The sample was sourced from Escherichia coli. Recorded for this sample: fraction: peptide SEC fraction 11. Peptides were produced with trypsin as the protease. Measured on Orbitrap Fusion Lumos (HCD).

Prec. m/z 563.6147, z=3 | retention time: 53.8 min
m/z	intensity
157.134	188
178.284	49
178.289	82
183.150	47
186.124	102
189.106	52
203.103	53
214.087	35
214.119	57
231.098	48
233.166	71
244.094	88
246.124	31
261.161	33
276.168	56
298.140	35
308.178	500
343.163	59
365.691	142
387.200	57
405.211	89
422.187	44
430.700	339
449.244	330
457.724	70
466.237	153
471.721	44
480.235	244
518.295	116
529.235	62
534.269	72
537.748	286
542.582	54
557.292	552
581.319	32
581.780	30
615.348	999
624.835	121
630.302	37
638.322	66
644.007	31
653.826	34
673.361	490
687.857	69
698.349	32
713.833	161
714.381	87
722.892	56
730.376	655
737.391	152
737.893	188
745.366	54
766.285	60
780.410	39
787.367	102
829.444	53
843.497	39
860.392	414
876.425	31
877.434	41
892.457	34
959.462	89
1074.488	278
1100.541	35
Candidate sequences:
- SE(me)RFPNDVDPIETR | 80%
- SER(me)FPNDVDPIETR | 5%
Same sequence; the site is what is uncertain.
Protein's organism: Escherichia coli; Precursor neutral mass: 1687.822 Da
Peak identities for the first candidate: 276.168 [y2], 405.211 [y3], 518.295 [y4], 615.348 [y5], 308.178 [y5++], 730.376 [y6], 365.691 [y6++], 829.444 [y7], 231.098 [b2], 387.200 [b3], 534.269 [b4], 745.366 [b6], 860.392 [b7], 430.700 [b7++], 959.462 [b8], 480.235 [b8++], 1074.488 [b9], 537.748 [b9++], 422.187 [b7-NH3++], 471.721 [b8-NH3++], 529.235 [b9-NH3++], 203.103 [a2]